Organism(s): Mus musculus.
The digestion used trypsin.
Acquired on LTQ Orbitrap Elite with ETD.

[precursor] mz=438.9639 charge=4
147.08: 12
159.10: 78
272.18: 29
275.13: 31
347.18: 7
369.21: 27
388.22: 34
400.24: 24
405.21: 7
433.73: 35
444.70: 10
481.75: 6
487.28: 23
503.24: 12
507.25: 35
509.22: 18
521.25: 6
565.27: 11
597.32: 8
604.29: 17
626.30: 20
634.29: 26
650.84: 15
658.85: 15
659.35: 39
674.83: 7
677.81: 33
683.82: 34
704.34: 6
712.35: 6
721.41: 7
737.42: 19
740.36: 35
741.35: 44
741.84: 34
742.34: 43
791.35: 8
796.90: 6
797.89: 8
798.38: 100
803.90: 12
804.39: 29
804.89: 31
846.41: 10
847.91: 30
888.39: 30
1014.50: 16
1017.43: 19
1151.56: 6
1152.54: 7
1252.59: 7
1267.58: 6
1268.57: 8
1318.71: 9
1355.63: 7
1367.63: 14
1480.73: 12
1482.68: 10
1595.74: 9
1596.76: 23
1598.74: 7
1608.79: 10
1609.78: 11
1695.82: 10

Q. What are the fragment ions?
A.
798.38 c13(2+)
159.10 z1
741.35 c6
742.34 c12(2+) isotope
740.36 z12(2+)
433.73 z7(2+)
507.25 z8(2+)
683.82 z11(2+)
741.84 c12(2+)
388.22 c3
677.81 c11(2+)
275.13 c2
804.89 z13(2+) isotope
888.39 c7
272.18 z2
804.39 z13(2+)
369.21 z6(2+)
634.29 c10(2+)
400.24 z3
487.28 z4
626.30 z10(2+)
1017.43 c8
737.42 z6
509.22 c8(2+)
604.29 c5
1014.50 z8+H
1367.63 z11+H
147.08 c1
1480.73 z12+H
444.70 c7(2+)
1482.68 c12
1595.74 c13
1151.56 z9+H
1267.58 c10

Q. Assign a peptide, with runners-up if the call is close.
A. EQLDTHM(ox)ELHSQLR
Certainty: 0.99
Other candidates: none

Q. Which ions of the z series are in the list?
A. z1, z2, z3, z4, z6, z7, z8, z10, z11, z12 and z13.

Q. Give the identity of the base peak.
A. Identity of m/z 798.38: c13(2+) - the first 13 residues (EQLDTHMELHSQL), charge 2+.

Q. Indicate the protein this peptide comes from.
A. Microtubule-actin cross-linking factor 1, isoforms 6/7 (Macf1, Q69ZZ9), residues 2289 to 2302.

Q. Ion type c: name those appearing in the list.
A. c1, c2, c3, c5, c6, c7, c8, c10, c11, c12 and c13.